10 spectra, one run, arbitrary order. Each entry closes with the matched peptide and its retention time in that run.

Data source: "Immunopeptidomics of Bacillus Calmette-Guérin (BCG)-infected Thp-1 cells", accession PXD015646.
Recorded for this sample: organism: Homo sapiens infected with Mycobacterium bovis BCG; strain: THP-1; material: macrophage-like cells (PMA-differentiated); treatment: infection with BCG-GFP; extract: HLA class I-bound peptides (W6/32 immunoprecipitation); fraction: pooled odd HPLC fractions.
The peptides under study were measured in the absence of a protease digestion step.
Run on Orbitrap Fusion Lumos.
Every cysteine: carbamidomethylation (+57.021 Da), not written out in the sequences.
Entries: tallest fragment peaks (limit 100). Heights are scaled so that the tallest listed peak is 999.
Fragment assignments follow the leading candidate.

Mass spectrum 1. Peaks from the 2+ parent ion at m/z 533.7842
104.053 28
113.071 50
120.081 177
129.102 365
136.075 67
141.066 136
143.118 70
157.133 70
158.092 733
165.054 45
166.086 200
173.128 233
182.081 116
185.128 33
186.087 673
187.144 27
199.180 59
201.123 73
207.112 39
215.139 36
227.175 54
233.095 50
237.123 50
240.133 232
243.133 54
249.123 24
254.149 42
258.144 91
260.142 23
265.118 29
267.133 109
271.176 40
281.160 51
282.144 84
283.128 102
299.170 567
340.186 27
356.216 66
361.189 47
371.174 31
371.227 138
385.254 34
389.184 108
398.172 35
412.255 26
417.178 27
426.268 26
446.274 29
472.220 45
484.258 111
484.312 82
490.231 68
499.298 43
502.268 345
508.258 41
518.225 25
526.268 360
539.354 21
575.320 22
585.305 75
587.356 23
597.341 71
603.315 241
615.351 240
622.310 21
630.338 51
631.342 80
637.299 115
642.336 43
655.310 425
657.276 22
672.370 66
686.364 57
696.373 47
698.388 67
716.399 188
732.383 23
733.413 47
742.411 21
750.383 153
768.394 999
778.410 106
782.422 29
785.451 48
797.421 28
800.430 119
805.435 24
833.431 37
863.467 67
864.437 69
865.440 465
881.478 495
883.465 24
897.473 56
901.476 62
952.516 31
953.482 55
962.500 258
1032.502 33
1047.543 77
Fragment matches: 166.086 y(1) | 267.133 y(2) | 398.172 y(3) | 526.268 y(4) | 655.310 y(5) | 768.394 y(6) | 881.478 y(7) | 952.516 y(8) | 186.087 b(2) | 299.170 b(3) | 412.255 b(4) | 800.430 b(7) | 901.476 b(8) | 249.123 y(2)-H2O | 508.258 y(4)-H2O | 637.299 y(5)-H2O | 750.383 y(6)-H2O | 863.467 y(7)-H2O | 281.160 b(3)-H2O | 282.144 b(3)-NH3 | 782.422 b(7)-H2O | 883.465 b(8)-H2O | 158.092 a(2) | 271.176 a(3) | 157.133 internal-AI-CO | 185.128 internal-AI | 199.180 internal-IL-CO | 215.139 internal-LE-CO | 227.175 internal-IL | 233.095 internal-MT | 240.133 internal-EK-H2O | 243.133 internal-LE | 258.144 internal-EK | 260.142 internal-KM | 356.216 internal-ILE | 361.189 internal-KMT | 371.174 internal-EKM-H2O | 371.227 internal-LEK | 389.184 internal-EKM | 484.312 internal-ILEK | 490.231 internal-EKMT | 502.268 internal-LEKM | 104.053 immonium M | 120.081 immonium F
Candidates, best first:
  NAILEKMTF | very strong
Eluted at 66.5 min

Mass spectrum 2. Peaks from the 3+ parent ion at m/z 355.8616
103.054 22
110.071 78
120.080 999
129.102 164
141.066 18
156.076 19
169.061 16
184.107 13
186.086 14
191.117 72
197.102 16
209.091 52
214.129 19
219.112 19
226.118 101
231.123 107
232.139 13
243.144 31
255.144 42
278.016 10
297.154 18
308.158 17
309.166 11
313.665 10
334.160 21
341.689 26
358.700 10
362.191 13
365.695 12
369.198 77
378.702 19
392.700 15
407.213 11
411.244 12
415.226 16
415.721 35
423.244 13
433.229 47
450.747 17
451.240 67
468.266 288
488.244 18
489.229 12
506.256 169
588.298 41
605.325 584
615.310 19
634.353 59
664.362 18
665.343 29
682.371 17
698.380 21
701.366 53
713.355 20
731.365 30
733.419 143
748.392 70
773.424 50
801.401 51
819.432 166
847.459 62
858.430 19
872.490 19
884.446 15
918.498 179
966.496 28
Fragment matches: 255.144 y(2) | 411.244 y(3) | 468.266 y(4) | 605.325 y(5) | 733.419 y(6) | 847.459 y(7) | 918.498 y(8) | 219.112 b(2) | 451.240 y(4)-NH3 | 588.298 y(5)-NH3 | 358.700 y(6)-NH3^2 | 415.721 y(7)-NH3^2 | 191.117 a(2) | 186.086 internal-AN | 214.129 internal-GR | 243.144 internal-NK | 488.244 internal-HGRH | 110.071 immonium H | 120.080 immonium F
Candidates, best first:
  FANKHGRHV | very strong
Eluted at 20.9 min

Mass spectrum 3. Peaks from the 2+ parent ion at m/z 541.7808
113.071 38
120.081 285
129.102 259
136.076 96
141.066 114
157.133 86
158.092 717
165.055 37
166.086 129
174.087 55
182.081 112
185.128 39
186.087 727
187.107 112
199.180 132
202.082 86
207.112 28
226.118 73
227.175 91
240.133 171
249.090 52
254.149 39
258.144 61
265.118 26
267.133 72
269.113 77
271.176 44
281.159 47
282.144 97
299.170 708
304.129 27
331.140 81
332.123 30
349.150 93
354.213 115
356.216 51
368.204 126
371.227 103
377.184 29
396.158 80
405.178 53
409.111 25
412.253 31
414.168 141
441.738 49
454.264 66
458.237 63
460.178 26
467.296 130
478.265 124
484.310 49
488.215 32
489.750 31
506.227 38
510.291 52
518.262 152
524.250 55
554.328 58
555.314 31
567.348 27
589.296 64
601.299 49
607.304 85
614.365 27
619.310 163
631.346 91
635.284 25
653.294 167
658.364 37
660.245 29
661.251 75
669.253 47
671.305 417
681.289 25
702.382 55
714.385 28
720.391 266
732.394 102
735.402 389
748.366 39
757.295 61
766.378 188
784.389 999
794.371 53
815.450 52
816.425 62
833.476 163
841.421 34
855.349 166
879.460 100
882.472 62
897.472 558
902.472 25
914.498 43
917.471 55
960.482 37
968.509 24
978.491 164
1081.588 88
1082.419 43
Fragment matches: 166.086 y(1) | 267.133 y(2) | 414.168 y(3) | 671.305 y(5) | 784.389 y(6) | 897.472 y(7) | 968.509 y(8) | 186.087 b(2) | 299.170 b(3) | 412.253 b(4) | 816.425 b(7) | 917.471 b(8) | 396.158 y(3)-H2O | 478.265 y(4)-CH4SO | 524.250 y(4)-H2O | 607.304 y(5)-CH4SO | 653.294 y(5)-H2O | 720.391 y(6)-CH4SO | 766.378 y(6)-H2O | 833.476 y(7)-CH4SO | 879.460 y(7)-H2O | 281.159 b(3)-H2O | 282.144 b(3)-NH3 | 158.092 a(2) | 271.176 a(3) | 157.133 internal-AI-CO | 185.128 internal-AI | 199.180 internal-IL-CO | 227.175 internal-IL | 240.133 internal-EK-H2O | 249.090 internal-M(+15.99)T | 258.144 internal-EK | 356.216 internal-ILE | 371.227 internal-LEK | 377.184 internal-KM(+15.99)T | 405.178 internal-EKM(+15.99) | 484.310 internal-ILEK | 506.227 internal-EKM(+15.99)T | 518.262 internal-LEKM(+15.99) | 120.081 immonium F
Candidates, best first:
  NAILEKM(+15.99)TF | very strong
Another precursor seems to contribute: NSFPQKISY/2 at m/z 542.28, with 182.081 y(1) | 202.082 b(2) | 269.113 y(2) | 349.150 b(3) | 510.291 y(4) | 735.402 y(6) | 882.472 y(7) | 902.472 b(8)
Eluted at 49.5 min

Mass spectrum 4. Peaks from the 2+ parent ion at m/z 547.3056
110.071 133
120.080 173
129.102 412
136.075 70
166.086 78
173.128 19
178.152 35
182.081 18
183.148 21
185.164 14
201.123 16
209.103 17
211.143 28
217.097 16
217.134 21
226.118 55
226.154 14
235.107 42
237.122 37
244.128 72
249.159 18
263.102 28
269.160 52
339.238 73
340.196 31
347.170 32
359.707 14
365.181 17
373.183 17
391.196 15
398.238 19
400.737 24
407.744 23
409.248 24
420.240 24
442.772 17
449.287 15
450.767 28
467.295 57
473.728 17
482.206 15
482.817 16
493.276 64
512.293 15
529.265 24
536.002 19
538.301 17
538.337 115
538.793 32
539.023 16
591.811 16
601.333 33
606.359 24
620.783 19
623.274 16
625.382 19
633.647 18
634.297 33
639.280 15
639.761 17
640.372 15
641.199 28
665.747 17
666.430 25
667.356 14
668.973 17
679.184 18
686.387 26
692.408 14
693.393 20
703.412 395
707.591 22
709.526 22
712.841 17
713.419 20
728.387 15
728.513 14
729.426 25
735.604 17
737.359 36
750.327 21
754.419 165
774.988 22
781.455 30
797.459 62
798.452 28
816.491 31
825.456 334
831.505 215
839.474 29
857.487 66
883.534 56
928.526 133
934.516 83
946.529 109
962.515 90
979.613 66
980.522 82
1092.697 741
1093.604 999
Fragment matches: 166.086 y(1) | 237.122 y(2) | 365.181 y(3) | 493.276 y(4) | 606.359 y(5) | 703.412 y(6) | 831.505 y(7) | 946.529 y(8) | 263.102 b(2) | 391.196 b(3) | 601.333 b(5) | 729.426 b(6) | 857.487 b(7) | 928.526 b(8) | 347.170 y(3)-H2O | 686.387 y(6)-NH3 | 407.744 y(7)-NH3^2 | 373.183 b(3)-H2O | 839.474 b(7)-H2O | 420.240 b(7)-H2O^2 | 235.107 a(2) | 538.301 precursor-H2O^2 | 538.793 precursor-NH3^2 | 1093.604 precursor | 339.238 internal-KPI | 467.295 internal-PIKQ | 538.337 internal-PIKQA | 120.080 immonium F
Candidates, best first:
  FDKPIKQAF | very strong
Eluted at 41.0 min

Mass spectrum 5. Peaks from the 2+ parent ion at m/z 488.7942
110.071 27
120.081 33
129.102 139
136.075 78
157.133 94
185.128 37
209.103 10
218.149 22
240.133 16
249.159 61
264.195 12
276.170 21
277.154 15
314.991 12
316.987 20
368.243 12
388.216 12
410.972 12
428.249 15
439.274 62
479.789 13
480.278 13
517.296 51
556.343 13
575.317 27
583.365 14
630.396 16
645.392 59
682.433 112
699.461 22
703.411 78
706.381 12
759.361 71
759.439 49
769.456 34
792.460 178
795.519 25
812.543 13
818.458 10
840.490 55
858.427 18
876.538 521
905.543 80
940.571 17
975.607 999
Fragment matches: 218.149 y(2) | 517.296 y(5) | 645.392 y(6) | 792.460 y(7) | 905.543 y(8) | 185.128 b(2) | 630.396 b(6) | 759.439 b(7) | 388.216 y(7)-NH3^2 | 157.133 a(2) | 479.789 precursor-H2O^2 | 480.278 precursor-NH3^2 | 428.249 internal-KGLE | 120.081 immonium F
Candidates, best first:
  ALFKGLEKA | very strong
Eluted at 41.3 min

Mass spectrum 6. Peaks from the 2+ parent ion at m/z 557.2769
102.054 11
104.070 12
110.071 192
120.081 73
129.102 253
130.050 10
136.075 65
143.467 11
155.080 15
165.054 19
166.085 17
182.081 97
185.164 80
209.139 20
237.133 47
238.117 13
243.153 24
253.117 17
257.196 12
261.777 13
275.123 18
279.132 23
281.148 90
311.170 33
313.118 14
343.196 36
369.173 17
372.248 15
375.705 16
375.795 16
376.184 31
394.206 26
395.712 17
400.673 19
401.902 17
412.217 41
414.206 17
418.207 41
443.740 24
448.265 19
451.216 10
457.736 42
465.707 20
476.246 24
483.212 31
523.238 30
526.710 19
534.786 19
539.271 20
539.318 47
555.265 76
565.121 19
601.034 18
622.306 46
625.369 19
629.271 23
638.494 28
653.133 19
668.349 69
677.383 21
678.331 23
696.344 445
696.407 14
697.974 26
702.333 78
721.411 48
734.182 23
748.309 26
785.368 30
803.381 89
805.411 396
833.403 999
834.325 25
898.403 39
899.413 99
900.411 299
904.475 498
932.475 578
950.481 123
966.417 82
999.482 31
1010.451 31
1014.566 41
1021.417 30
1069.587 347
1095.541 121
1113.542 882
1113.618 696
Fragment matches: 182.081 y(1) | 281.148 y(2) | 418.207 y(3) | 555.265 y(4) | 702.333 y(5) | 803.381 y(6) | 311.170 b(3) | 412.217 b(4) | 696.344 b(6) | 833.403 b(7) | 932.475 b(8) | 785.368 y(6)-H2O | 394.206 b(4)-H2O | 678.331 b(6)-H2O | 457.736 b(8)-H2O^2 | 155.080 a(2) | 668.349 a(6) | 805.411 a(7) | 904.475 a(8) | 1113.542 precursor | 523.238 internal-TFHH | 110.071 immonium H | 120.081 immonium F | 136.075 immonium Y
Candidates, best first:
  (-17.03)-QAKTFHHVY | very strong
Eluted at 32.7 min

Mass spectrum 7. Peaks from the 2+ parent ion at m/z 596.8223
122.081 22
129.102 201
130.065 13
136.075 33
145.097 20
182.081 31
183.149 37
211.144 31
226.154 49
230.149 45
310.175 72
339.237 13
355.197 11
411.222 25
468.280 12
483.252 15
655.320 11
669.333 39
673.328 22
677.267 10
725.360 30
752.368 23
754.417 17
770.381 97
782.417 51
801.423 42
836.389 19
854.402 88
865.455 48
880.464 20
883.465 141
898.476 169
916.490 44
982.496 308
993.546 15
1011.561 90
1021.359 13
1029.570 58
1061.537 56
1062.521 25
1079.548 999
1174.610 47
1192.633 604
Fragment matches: 182.081 y(1) | 310.175 y(2) | 411.222 y(3) | 725.360 y(5) | 854.402 y(6) | 982.496 y(7) | 1079.548 y(8) | 211.144 b(2) | 339.237 b(3) | 468.280 b(4) | 782.417 b(6) | 883.465 b(7) | 1011.561 b(8) | 836.389 y(6)-H2O | 1061.537 y(8)-H2O | 1062.521 y(8)-NH3 | 865.455 b(7)-H2O | 993.546 b(8)-H2O | 183.149 a(2) | 754.417 a(6) | 1192.633 precursor | 226.154 internal-PK | 230.149 internal-TK | 355.197 internal-PKE | 483.252 internal-PKEQ | 669.333 internal-PKEQW | 770.381 internal-PKEQWT | 136.075 immonium Y
Candidates, best first:
  LPKEQWTKY | very strong
Eluted at 40.5 min

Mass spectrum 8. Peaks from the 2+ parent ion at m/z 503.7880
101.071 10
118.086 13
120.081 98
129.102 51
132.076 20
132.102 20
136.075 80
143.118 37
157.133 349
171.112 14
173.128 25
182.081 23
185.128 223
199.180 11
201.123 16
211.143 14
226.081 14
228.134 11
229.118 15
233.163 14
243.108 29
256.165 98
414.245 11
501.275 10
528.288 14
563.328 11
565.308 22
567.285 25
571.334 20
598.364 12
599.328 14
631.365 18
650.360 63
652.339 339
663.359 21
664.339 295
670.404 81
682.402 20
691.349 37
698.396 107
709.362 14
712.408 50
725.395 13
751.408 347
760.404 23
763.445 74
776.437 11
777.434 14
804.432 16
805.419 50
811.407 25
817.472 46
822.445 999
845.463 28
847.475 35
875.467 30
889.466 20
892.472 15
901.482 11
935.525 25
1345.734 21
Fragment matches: 132.102 y(1) | 565.308 y(4) | 652.339 y(5) | 751.408 y(6) | 822.445 y(7) | 935.525 y(8) | 185.128 b(2) | 256.165 b(3) | 598.364 b(6) | 712.408 b(7) | 875.467 b(8) | 804.432 y(7)-H2O | 805.419 y(7)-NH3 | 157.133 a(2) | 847.475 a(8) | 143.118 internal-AV-CO | 171.112 internal-AV | 414.245 internal-AVSR | 136.075 immonium Y
Candidates, best first:
  ALAVSRNYL | very strong
Eluted at 51.0 min

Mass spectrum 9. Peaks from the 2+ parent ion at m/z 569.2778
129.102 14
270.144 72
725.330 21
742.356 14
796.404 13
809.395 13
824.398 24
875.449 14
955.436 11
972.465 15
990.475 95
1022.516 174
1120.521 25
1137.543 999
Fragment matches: 809.395 y(6) | 1022.516 y(8) | 742.356 b(6) | 972.465 b(8) | 725.330 b(6)-NH3 | 824.398 b(7)-NH3 | 955.436 b(8)-NH3 | 1137.543 precursor
Candidates, best first:
  DGRQERVMF | very strong
Eluted at 41.1 min

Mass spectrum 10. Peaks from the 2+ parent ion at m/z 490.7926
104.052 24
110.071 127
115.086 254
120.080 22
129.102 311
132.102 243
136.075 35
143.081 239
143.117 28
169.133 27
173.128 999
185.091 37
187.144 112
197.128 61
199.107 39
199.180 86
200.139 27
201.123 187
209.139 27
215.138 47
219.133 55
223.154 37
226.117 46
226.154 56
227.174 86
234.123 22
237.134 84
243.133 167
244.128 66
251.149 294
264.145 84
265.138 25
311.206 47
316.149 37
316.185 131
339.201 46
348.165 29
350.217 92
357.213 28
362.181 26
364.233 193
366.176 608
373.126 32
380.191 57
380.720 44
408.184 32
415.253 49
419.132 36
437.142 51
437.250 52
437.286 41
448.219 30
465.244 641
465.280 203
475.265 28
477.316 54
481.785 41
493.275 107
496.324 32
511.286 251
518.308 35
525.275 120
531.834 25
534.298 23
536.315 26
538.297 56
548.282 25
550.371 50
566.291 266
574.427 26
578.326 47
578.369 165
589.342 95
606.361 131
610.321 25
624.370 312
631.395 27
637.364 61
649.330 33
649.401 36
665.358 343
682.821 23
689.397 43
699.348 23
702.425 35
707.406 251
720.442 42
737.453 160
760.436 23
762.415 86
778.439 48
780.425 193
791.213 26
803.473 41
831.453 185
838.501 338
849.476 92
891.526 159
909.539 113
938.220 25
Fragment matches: 132.102 y(1) | 511.286 y(4) | 624.370 y(5) | 737.453 y(6) | 838.501 y(7) | 909.539 y(8) | 143.081 b(2) | 244.128 b(3) | 357.213 b(4) | 720.442 b(7) | 849.476 b(8) | 243.133 y(2)-H2O | 493.275 y(4)-H2O | 606.361 y(5)-H2O | 891.526 y(8)-H2O | 226.117 b(3)-H2O | 339.201 b(4)-H2O | 589.342 b(6)-H2O | 702.425 b(7)-H2O | 115.086 a(2) | 481.785 precursor-H2O^2 | 362.181 internal-HLE-H2O | 364.233 internal-LLH | 380.191 internal-HLE | 465.280 internal-TLLH | 477.316 internal-LLHL | 110.071 immonium H
Candidates, best first:
  AATLLHLEL | very strong
Eluted at 74.9 min